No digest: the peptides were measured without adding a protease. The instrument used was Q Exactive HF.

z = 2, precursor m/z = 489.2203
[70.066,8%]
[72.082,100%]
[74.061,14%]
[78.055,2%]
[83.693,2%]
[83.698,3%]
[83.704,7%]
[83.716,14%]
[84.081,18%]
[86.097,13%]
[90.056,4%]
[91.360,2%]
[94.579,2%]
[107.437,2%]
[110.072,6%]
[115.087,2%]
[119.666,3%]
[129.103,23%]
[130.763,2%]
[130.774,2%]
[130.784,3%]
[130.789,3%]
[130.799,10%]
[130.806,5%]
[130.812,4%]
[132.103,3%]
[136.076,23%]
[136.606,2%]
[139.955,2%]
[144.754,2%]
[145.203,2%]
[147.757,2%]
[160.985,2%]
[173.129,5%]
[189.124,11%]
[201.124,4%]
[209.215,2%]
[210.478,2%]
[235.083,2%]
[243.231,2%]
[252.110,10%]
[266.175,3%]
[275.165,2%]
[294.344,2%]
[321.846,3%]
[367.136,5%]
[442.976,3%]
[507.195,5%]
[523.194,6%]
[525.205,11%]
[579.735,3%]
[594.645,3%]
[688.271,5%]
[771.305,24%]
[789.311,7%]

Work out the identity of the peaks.
90.056: y1, 189.124: y2, 252.110: b2, 367.136: b3, 525.205: b5, 688.271: b6, 789.311: b7, 235.083: b2-NH3, 507.195: b5-H2O, 771.305: b7-H2O, 173.129: internal-TV-CO, 201.124: internal-TV, 72.082: immonium V, 74.061: immonium T, 110.072: immonium H, 136.076: immonium Y

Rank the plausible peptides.
- NHDGTYTVA, probability 0.99